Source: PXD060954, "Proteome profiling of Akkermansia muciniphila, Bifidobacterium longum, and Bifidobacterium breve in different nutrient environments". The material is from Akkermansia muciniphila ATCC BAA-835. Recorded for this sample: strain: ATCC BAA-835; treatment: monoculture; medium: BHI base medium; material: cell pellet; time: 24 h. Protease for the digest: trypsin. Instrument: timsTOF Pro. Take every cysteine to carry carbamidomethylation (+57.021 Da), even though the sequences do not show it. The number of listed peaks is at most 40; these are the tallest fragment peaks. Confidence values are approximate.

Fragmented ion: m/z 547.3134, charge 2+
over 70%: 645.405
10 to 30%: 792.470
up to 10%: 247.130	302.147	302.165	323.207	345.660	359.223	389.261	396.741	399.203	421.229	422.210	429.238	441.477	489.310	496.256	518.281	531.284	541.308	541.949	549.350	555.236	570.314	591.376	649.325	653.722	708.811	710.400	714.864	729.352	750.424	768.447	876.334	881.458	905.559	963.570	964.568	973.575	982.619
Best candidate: MGLFPFLIR
Match confidence: 0.90
Mods: none
Error: -2.9 ppm
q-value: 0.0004
Measured neutral mass: 1092.612 Da
Residues whose order the peaks leave open: M1-G2, P5-R9
Ions assigned: y5++ = 323.207 | y6++ = 396.741 | y5 = 645.405 | y6 = 792.470 | y7 = 905.559